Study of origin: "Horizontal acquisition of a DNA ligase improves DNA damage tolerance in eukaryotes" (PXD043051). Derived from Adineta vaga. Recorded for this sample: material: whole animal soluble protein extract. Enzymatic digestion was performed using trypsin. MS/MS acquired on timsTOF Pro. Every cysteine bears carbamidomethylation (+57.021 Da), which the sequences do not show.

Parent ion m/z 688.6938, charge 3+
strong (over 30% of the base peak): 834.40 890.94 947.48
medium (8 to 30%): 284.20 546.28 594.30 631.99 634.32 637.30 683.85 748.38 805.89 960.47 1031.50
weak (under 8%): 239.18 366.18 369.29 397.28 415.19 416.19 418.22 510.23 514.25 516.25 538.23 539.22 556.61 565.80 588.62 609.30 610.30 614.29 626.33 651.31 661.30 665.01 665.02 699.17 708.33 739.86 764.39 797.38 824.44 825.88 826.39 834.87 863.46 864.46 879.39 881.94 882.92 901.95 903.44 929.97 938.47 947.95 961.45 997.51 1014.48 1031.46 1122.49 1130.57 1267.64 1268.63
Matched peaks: 284.20 b3 | 366.18 int EVH | 369.29 a4 | 397.28 b4 | 418.22 y3 | 516.25 y9++ | 546.28 y4 | 594.30 y16+++ | 631.99 y17+++ | 634.32 y11++ | 661.30 y5 | 665.02 y18+++ | 683.85 y12++ | 739.86 y13-NH3++ | 748.38 y13++ | 797.38 y14-NH3++ | 805.89 y14++ | 825.88 y15-NH3++ | 834.40 y15++ | 881.94 y16-H2O++ | 890.94 y16++ | 903.44 y7 | 938.47 y17-H2O++ | 947.48 y17++ | 960.47 y8 | 1014.48 y9-NH3 | 1031.50 y9 | 1130.57 y10 | 1267.64 y11 | 1268.63 y11 M+1
Candidates, best first: {"AVLIGDEVHVAGNKDQWGR": "confident, 99%"}
PTMs: none; Theoretical neutral mass: 2063.0548 Da; Mass error: +2.3 ppm; Matched intensity: 80%; Backbone bonds with an ion: 15 of 18; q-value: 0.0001; Precursor neutral mass: 2063.060 Da; Residues the ladder does not order: N13-K14, W17-R19